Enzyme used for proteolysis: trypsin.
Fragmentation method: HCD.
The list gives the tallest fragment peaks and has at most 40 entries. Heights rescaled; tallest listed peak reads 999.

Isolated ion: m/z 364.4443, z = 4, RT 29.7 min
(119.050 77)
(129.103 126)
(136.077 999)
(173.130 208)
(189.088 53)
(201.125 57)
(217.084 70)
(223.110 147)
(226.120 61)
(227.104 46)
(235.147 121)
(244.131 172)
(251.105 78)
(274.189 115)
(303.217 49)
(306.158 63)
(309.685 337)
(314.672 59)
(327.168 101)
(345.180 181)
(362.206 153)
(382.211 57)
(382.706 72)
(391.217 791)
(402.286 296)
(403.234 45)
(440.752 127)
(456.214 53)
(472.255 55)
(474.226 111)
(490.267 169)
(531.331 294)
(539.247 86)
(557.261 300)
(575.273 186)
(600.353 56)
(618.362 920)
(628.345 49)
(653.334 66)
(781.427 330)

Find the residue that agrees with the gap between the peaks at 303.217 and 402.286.
The interval measures 99.069 and matches valine (V), residue mass 99.068.

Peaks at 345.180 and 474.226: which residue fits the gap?
Peak-to-peak difference 129.046; matches glutamate (E), residue mass 129.043.

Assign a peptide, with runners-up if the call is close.
KDTETVYSEVRK
Est. probability: 99%

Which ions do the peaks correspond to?
y2 303.217 | y3 402.286 | y4 531.331 | y5 618.362 | y5²⁺ 309.685 | y6 781.427 | y6²⁺ 391.217 | y7²⁺ 440.752 | b2 244.131 | b3 345.180 | b4 474.226 | b5 575.273 | y1-H2O 129.103 | y5-H2O 600.353 | y6-H2O²⁺ 382.211 | y6-NH3²⁺ 382.706 | b2-H2O 226.120 | b2-NH3 227.104 | b3-H2O 327.168 | b4-H2O 456.214 | b5-H2O 557.261 | internal TV-CO 173.130 | internal DT-CO 189.088 | internal TV 201.125 | internal DT 217.084 | internal YS-CO 223.110 | internal YS 251.105 | internal SEVR 472.255 | imm(Y) 136.077

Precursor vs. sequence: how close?
Theoretical m/z = 364.4426, thus error = +4.7 ppm.

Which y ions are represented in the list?
y2, y3, y4, y5, y6 and y7.

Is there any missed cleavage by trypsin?
Missed cleavage count: 2; located after K1 and R11.